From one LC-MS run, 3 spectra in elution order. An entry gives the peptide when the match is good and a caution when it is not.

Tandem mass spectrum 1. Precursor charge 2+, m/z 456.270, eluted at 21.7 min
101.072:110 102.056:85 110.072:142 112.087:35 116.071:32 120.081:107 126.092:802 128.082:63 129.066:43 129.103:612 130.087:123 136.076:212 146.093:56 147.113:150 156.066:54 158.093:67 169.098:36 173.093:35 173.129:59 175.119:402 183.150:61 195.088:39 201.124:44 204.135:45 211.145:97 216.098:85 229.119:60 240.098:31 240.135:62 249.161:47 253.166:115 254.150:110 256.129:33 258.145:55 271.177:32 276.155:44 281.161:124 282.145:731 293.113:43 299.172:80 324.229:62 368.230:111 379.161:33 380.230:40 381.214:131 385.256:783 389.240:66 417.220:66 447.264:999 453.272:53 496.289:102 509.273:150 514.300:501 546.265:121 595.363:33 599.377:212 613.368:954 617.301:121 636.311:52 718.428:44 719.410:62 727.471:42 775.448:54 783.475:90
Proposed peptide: QK[Acetyl]VEPLR
Probability: 0.90
Alternatives: none found
Matched intensity: 67% | Bonds covered: 5 of 6 | Protein match: Apolipoprotein A-I (APOA1, P02647) | Protein positions: 141-147
Assignments:
m/z 175.119: y1+
m/z 385.256: y3+
m/z 514.300: y4+
m/z 613.368: y5+
m/z 783.475: y6+
m/z 299.172: b2+
m/z 158.093: y1-NH3+
m/z 368.230: y3-NH3+
m/z 496.289: y4-H2O+
m/z 595.363: y5-H2O+
m/z 281.161: b2-H2O+
m/z 282.145: b2-NH3+
m/z 380.230: b3-H2O+
m/z 381.214: b3-NH3+
m/z 509.273: b4-H2O+
m/z 719.410: b6-H2O+
m/z 101.072: a1+
m/z 271.177: a2+
m/z 447.264: precursor-H2O++
m/z 183.150: int(PL-CO)
m/z 201.124: int(VE-CO)
m/z 211.145: int(PL)
m/z 229.119: int(VE)
m/z 102.056: imm E
m/z 112.087: imm R-NH3
m/z 126.092: imm K(ac)-NH3

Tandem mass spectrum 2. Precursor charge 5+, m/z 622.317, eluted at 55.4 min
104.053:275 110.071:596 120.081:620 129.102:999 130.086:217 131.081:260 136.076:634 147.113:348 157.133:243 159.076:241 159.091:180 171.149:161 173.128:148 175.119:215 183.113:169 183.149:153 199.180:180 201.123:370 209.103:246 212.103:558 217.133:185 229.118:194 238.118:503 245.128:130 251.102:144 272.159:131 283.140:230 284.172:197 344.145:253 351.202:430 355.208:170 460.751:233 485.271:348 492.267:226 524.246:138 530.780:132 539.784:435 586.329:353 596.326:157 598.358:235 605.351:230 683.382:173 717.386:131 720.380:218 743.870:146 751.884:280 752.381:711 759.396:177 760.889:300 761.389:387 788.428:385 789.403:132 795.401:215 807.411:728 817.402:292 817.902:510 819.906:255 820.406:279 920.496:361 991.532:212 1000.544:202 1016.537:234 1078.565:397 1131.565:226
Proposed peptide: KVADALTN[Ammonia-loss]AVAHVDDMPNALSALSDLHAHK
Probability: 0.30
Alternatives: KVADALTNAVAHVDDMPN[Ammonia-loss]ALSALSDLHAHK - 0.05
The doubt is over which residue is modified.
Assignments, assuming the first:
m/z 147.113: y1+
m/z 284.172: y2+
m/z 355.208: y3+
m/z 492.267: y4+
m/z 605.351: y5+
m/z 720.380: y6+
m/z 807.411: y7+
m/z 920.496: y8+
m/z 460.751: y8++
m/z 991.532: y9+
m/z 1078.565: y10+
m/z 539.784: y10++
m/z 596.326: y11++
m/z 485.271: b5+
m/z 598.358: b6+
m/z 752.381: b15++
m/z 817.902: b16++
m/z 129.102: y1-H2O+
m/z 130.086: y1-NH3+
m/z 789.403: y7-H2O+
m/z 530.780: y10-H2O++
m/z 743.870: b15-NH3++
m/z 272.159: int(ALS)
m/z 283.140: int(PNA)
m/z 104.053: imm M
m/z 110.071: imm H

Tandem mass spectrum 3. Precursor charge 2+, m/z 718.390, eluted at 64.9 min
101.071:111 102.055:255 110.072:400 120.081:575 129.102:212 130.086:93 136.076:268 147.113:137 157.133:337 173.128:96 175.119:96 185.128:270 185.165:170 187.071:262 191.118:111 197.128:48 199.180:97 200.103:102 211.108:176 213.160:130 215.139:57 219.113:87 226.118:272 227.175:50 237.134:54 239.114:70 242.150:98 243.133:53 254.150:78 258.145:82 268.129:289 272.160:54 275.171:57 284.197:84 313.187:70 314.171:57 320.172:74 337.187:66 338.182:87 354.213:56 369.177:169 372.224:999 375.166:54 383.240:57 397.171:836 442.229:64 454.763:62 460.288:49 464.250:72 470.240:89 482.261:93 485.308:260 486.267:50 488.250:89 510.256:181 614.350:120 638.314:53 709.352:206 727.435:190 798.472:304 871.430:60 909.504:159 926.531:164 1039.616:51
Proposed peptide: LN[Ammonia-loss]GEIQALELPQK
Probability: 0.75
Alternatives: none found
Assignments:
m/z 147.113: y1+
m/z 275.171: y2+
m/z 372.224: y3+
m/z 485.308: y4+
m/z 614.350: y5+
m/z 727.435: y6+
m/z 798.472: y7+
m/z 926.531: y8+
m/z 1039.616: y9+
m/z 211.108: b2+
m/z 268.129: b3+
m/z 397.171: b4+
m/z 510.256: b5+
m/z 638.314: b6+
m/z 709.352: b7+
m/z 129.102: y1-H2O+
m/z 130.086: y1-NH3+
m/z 258.145: y2-NH3+
m/z 354.213: y3-H2O+
m/z 909.504: y8-NH3+
m/z 454.763: y8-H2O++
m/z 369.177: a4+
m/z 482.261: a5+
m/z 157.133: int(AL-CO)
m/z 185.128: int(AL)
m/z 187.071: int(GE)
m/z 200.103: int(QA)
m/z 215.139: int(EI-CO)
m/z 226.118: int(PQ)
m/z 242.150: int(IQ)
m/z 243.133: int(EI)
m/z 313.187: int(IQA)
m/z 314.171: int(ALE)
m/z 442.229: int(EIQA)
m/z 101.071: imm Q
m/z 102.055: imm E

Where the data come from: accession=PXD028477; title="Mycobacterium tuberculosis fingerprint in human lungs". Organisms in this study: Homo sapiens and Mycobacterium tuberculosis H37Rv. Experimental condition: material: exhaled breath condensate; extract: total protein, trypsin digest. enzyme=trypsin. The experiment used Q Exactive HF-X as its mass spectrometer.